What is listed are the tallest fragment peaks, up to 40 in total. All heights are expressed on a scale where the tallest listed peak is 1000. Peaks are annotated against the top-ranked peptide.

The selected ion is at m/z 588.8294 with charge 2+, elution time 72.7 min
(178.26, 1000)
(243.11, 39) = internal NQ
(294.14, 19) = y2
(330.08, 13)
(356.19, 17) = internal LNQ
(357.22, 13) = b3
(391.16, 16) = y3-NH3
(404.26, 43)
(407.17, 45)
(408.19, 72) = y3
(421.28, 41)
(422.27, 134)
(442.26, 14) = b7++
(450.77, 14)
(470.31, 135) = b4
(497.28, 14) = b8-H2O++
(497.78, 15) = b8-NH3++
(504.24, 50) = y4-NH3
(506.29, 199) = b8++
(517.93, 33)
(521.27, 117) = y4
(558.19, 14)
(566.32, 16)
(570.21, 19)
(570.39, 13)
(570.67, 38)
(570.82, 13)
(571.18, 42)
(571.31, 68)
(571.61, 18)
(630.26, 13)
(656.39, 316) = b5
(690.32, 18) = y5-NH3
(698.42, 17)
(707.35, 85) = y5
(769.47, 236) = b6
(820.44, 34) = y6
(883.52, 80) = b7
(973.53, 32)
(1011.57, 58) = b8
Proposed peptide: RSILWLNQF
Conf.: near certain, 99%
PTMs: none
Formula: C56H85N15O13
Precursor mass error: -0.7 ppm
Explained intensity: 49%
Cleavages seen: 6 of 8
Protein: Bridge-like lipid transfer protein family member 3B (BLTP3B, A0JNW5)
Location: 536-544

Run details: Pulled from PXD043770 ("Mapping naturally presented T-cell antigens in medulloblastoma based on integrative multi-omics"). Organism of origin: Homo sapiens. Experimental condition: material: brain tumor tissue; clinical group: medulloblastoma; extract: HLA class I immunoprecipitation (W6/32). Measurement was carried out with no protease digestion. The instrument in this experiment was Orbitrap Fusion Lumos; ions were fragmented by CID.